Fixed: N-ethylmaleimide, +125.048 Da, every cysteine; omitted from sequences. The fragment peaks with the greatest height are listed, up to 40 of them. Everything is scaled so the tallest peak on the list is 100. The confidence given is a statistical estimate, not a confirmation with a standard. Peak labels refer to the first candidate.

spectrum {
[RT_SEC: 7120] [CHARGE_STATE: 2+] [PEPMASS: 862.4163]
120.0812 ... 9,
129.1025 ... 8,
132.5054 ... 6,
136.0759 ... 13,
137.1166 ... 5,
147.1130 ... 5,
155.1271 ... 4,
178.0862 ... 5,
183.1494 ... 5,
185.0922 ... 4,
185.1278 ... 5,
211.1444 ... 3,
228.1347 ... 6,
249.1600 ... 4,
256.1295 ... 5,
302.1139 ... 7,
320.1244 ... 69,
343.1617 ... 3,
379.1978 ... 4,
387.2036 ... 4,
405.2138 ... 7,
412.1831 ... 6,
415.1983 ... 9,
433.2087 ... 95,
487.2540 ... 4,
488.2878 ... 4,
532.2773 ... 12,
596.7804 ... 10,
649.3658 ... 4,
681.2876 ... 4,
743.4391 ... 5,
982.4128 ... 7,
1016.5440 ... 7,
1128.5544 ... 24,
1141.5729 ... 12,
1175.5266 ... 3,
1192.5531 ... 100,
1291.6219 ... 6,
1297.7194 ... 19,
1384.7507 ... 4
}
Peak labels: {"y1-H2O": 129.1025, "immonium Y": 136.0759, "y1": 147.1130, "a1": 178.0862, "internal-PI-CO": 183.1494, "internal-PI": 211.1444, "internal-NL": 228.1347, "b2-H2O": 302.1139, "b2": 320.1244, "a3": 405.2138, "b3-H2O": 415.1983, "b3": 433.2087, "b4": 532.2773, "y11^2+": 596.7804, "y6": 681.2876, "y9": 982.4128, "y11-CH4SO": 1128.5544, "y11-NH3": 1175.5266, "y11": 1192.5531, "y12": 1291.6219}
Rank 1: (ac)-YNLVPISDVSGM(ox)ENK
How sure: 35%
Other possibilities: none
Observed mass: 1722.818 Da

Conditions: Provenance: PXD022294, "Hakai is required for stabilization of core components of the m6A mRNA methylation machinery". This one is from Drosophila melanogaster. Conditions of this sample: strain: S2R+; material: cells; silac mix: Hakai knockdown (heavy) vs lacZ control knockdown (light), forward. Cleavage enzyme: trypsin. Instrument used: Q Exactive Plus. Fragmentation used: HCD.